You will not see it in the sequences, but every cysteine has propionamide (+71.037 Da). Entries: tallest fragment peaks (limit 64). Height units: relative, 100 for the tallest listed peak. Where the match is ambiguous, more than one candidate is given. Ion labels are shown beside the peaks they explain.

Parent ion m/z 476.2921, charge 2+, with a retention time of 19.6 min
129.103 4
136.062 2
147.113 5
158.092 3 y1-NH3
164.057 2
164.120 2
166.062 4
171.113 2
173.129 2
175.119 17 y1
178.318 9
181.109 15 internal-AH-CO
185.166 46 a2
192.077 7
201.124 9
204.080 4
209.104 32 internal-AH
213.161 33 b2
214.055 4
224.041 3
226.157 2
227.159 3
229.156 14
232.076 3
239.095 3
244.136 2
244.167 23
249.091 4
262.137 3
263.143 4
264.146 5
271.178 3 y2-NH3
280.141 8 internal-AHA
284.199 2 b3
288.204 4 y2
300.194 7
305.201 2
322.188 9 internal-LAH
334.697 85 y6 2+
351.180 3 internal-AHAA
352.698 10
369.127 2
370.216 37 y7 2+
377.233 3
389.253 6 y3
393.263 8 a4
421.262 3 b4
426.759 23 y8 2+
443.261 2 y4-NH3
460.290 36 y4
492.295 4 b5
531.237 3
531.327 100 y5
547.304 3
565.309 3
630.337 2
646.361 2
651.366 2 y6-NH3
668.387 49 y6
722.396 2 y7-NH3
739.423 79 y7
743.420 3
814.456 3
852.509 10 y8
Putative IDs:
1. VLAHAATIR: high
Modified residues: none
Formula: C42H74N14O11
Calculated mass: 950.5661 Da
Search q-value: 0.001
Order taken from the database: none

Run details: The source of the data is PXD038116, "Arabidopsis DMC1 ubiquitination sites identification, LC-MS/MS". Conditions of this sample: organism: Arabidopsis thaliana; material: recombinant DMC1 protein purified from Escherichia coli; treatment: in vitro ubiquitination assay. Protease for the digest: trypsin. The experiment used Orbitrap Fusion Lumos as its mass spectrometer.